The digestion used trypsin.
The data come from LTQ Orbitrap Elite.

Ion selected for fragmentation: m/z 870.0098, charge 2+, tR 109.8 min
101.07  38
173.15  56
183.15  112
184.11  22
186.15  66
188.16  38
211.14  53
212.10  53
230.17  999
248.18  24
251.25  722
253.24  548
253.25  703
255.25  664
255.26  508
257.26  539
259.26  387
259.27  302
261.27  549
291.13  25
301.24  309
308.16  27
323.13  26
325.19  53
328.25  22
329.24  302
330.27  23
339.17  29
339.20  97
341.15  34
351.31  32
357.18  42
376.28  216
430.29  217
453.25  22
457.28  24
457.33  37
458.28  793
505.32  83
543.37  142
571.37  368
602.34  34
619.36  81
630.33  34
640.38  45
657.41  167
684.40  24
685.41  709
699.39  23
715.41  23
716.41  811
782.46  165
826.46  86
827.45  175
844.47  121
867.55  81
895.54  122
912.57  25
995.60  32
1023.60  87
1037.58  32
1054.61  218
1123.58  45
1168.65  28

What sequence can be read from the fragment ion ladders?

Converting the precursor at m/z 870.0098 (2+) to neutral mass gives 1738.005 Da.

y series, C-terminal end first, starting from the mass of water plus a proton (19.018):
y1 376.28: +357.26 = K(+229.16)
y2 505.32: +129.04 = E
y3 619.36: +114.04 = N
y4 716.41: +97.05 = P
y5 844.47: +128.06 = Q
y7 1054.61: +210.14 = a mass that would fit L/I + P
y8 1168.65: +114.04 = N
Final y -> MH+: 570.36 = unidentified residues

With a proton (1.007) as the starting point, the b ladder from the N-terminus reads:
b1 329.24: +328.23 = V with the terminal +229.16
b2 458.28: +129.04 = E
b3 571.37: +113.09 = L/I
b4 685.41: +114.04 = N
b5 782.46: +97.05 = P
b6 895.54: +113.08 = L/I
b7 1023.60: +128.06 = Q

For the matched peptide, (+229.16)-VELNPIQPNEK(+229.16), the calculated mass is 1738.003 Da. These steps cannot tell L from I.

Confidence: 99%
Peak assignments:
376.28,y1
505.32,y2
619.36,y3
716.41,y4
844.47,y5
1054.61,y7
1168.65,y8
329.24,b1
458.28,b2
571.37,b3
685.41,b4
782.46,b5
895.54,b6
1023.60,b7
602.34,y3-NH3
699.39,y4-NH3
826.46,y5-H2O
827.45,y5-NH3
1037.58,y7-NH3
301.24,a1
430.29,a2
543.37,a3
657.41,a4
867.55,a6
995.60,a7
183.15,internal PI-CO
184.11,internal NP-CO
211.14,internal PI
212.10,internal NP
323.13,internal PNE-H2O
325.19,internal LNP
339.17,internal ELN-H2O
339.20,internal PIQ
341.15,internal PNE
357.18,internal ELN
453.25,internal NPIQ
101.07,imm. Q
230.17,cleaved tag